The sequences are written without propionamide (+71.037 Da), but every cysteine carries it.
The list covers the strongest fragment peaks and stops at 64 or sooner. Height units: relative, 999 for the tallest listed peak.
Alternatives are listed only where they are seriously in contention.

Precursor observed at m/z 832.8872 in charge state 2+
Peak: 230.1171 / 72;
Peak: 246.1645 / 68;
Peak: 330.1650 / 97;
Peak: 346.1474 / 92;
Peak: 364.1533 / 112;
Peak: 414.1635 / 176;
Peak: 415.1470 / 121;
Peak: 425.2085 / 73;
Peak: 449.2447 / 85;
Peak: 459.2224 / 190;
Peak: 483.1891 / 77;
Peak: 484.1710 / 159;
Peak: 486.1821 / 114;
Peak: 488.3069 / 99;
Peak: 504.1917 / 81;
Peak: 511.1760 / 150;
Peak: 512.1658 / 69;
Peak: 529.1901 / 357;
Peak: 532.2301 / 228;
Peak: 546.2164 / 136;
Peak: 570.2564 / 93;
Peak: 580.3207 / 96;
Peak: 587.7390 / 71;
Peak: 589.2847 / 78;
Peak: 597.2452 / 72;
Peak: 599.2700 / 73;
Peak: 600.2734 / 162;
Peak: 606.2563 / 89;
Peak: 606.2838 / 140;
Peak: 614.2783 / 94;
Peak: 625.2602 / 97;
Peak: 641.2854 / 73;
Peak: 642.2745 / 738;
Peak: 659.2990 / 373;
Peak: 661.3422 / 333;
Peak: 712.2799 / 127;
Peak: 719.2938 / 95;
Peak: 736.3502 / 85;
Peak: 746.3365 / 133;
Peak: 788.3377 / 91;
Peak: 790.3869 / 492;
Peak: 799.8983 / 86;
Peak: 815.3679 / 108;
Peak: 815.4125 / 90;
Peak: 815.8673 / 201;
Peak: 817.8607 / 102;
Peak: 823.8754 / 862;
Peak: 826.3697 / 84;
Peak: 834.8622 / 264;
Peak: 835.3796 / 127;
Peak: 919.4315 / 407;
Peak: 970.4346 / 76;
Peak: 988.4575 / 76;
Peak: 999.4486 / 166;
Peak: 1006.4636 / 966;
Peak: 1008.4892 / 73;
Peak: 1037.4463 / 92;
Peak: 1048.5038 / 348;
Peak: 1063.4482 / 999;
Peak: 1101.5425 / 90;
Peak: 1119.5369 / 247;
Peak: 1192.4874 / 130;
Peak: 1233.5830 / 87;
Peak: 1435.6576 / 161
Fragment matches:
| m/z | ion |
|---|---|
| 661.3422 | y5 |
| 790.3869 | y6 +E |
| 919.4315 | y7 +E |
| 1006.4636 | y8 +S |
| 1119.5369 | y9 +L |
| 1233.5830 | y10 +N |
| 1435.6576 | y12 +SD |
| 230.1171 | b2 +QT |
| 546.2164 | b5 +SDN |
| 659.2990 | b6 +L |
| 746.3365 | b7 +S |
| 988.4575 | y8-H2O |
| 1101.5425 | y9-H2O |
| 414.1635 | b4-H2O |
| 415.1470 | b4-NH3 |
| 529.1901 | b5-NH3 |
| 641.2854 | b6-H2O |
| 642.2745 | b6-NH3 |
| 823.8754 | precursor-H2O++ |
| 330.1650 | int. LSE |
Rank 1: QTSDNLSEECQLAR
Probability correct: 99%
Theoretical neutral mass: 1663.7472 Da
Share of listed intensity explained: 50%
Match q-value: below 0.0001
Species: Homo sapiens
Residues whose order the peaks leave open: Q1-T2, S3-D4, C10-R14

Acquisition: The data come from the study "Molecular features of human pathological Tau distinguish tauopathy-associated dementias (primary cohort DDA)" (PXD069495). The specimen is from Homo sapiens. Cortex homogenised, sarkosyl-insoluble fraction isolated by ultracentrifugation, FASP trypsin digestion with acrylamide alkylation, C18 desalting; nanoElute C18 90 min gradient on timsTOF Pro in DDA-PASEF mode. Sample conditions: material: cerebral cortex; clinical group: chronic traumatic encephalopathy; extract: sarkosyl-insoluble fraction. Proteolysis was carried out with trypsin. MS used: timsTOF Pro.